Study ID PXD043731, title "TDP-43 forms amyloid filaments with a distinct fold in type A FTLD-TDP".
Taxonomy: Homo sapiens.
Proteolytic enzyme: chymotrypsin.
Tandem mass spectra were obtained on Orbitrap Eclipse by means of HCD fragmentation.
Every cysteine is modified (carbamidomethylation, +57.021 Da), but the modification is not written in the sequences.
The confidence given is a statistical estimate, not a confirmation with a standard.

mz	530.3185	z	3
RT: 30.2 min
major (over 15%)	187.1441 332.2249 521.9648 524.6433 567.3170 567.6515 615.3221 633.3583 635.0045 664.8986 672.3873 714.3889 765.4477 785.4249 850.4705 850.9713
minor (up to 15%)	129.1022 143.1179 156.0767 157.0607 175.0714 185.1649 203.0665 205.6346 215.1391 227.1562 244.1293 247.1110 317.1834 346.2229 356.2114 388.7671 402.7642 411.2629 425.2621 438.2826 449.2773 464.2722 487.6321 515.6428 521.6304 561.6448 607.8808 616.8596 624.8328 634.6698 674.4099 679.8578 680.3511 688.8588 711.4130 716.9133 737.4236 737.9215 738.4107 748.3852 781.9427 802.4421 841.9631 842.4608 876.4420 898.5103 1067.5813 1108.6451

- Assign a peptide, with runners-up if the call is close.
  RPRAPIIAVTRNPQ (secure)

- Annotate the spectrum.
  244.1293: y2 +PQ, 615.3221: y5 +TRN, 714.3889: y6 +V, 785.4249: y7 +A, 898.5103: y8 +I, 1108.6451: y10 +PI, 205.6346: b3++ +RPR, 346.2229: b6++ +API, 402.7642: b7++ +I, 438.2826: b8++ +A, 464.2722: b4-NH3, 674.4099: b6-NH3, 607.8808: b11-NH3++, 664.8986: b12-NH3++, 524.6433: parent-NH3+++

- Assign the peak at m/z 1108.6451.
  m/z 1108.6451 represents y10, namely the last 10 residues (PIIAVTRNPQ), charge 1+.

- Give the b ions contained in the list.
  b3, b6, b7 and b8.

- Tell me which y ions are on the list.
  y2, y5, y6, y7, y8 and y10.